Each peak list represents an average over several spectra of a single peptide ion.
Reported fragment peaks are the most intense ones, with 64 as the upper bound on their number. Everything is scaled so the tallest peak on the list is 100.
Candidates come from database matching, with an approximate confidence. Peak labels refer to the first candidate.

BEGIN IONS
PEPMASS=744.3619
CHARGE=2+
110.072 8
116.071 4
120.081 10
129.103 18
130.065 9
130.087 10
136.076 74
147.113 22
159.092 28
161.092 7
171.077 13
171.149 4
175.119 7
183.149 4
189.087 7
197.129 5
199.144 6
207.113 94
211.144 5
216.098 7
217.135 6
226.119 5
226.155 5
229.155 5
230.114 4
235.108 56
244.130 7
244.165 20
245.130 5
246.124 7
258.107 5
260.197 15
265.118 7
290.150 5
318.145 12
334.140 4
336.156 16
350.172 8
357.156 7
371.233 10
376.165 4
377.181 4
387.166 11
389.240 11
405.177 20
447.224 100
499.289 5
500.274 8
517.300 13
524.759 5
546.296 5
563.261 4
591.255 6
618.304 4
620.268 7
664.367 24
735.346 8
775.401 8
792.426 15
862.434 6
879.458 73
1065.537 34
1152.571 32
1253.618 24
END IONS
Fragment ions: 147.11 [y1] | 260.20 [y2] | 389.24 [y3] | 517.30 [y4] | 664.37 [y5] | 792.43 [y6] | 879.46 [y7] | 1065.54 [y8] | 1152.57 [y9] | 1253.62 [y10] | 235.11 [b2] | 336.16 [b3] | 129.10 [y1-H2O] | 130.09 [y1-NH3] | 371.23 [y3-H2O] | 499.29 [y4-H2O] | 500.27 [y4-NH3] | 775.40 [y6-NH3] | 862.43 [y7-NH3] | 524.76 [y8-NH3^2] | 618.30 [y10-H2O^2] | 318.15 [b3-H2O] | 405.18 [b4-H2O] | 591.26 [b5-H2O] | 207.11 [a2] | 161.09 [internal TS-CO] | 171.08 [internal TS-H2O] | 189.09 [internal TS] | 216.10 [internal SQ] | 230.11 [internal QE-CO] | 258.11 [internal QE] | 265.12 [internal YT] | 120.08 [Imm-F] | 136.08 [Imm-Y] | 159.09 [Imm-W]
Match: AYTSWSQFQELK
How sure: firm, 99%
Runners-up: nothing close
PTMs: none
Formula: C69H98N16O21
Matched intensity: 72%
Bonds covered: 10 of 11

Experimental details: Sample origin: Escherichia coli. Spectra were acquired by HCD fragmentation.